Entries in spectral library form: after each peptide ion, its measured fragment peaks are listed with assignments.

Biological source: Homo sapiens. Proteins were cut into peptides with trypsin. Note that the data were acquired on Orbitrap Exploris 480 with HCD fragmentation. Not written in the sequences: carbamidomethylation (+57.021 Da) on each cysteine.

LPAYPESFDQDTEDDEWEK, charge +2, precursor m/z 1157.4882
  227.296 | 100
  417.250 | 26 "a4"
  282.181 | 24 "b3"
  204.087 | 24
  445.245 | 23 "b4"
  138.055 | 18
  935.370 | 17 "y15 2+"
  1100.945 | 15 "y18 2+"
  332.161 | 14 "internal PAY"
  706.305 | 11 "y5"
  591.277 | 9 "y4"
  821.332 | 9 "y6"
  168.066 | 8
  211.144 | 8 "b2"
  274.092 | 7
  366.140 | 7
  1009.414 | 7
  1169.896 | 7
  462.234 | 6 "y3"
  1016.901 | 6 "y16 2+"
  126.055 | 6
  183.149 | 6 "a2"
  286.155 | 6
  1020.468 | 5 "b9"
  1164.432 | 5
  576.230 | 5 "internal PESFD"
  1052.422 | 5 "y17 2+"
  169.097 | 5
  276.155 | 5 "y2"
  1092.934 | 5
  186.076 | 4
  926.363 | 4 "y15-H2O 2+"
  1126.601 | 4
  1166.449 | 4 "y9"
  292.102 | 4
  691.461 | 4
  610.696 | 4
  855.392 | 4
  128.666 | 4
  262.151 | 4
  671.340 | 4 "b6"
  165.279 | 4
  1167.311 | 4
  236.162 | 3
  271.030 | 3
  609.969 | 3
  225.741 | 3
  263.428 | 3
  188.025 | 3
  246.532 | 3
  139.996 | 3
  304.595 | 3
  241.203 | 3
  420.145 | 3
  346.688 | 3
  128.458 | 3
  194.973 | 3
Match probability: 0.99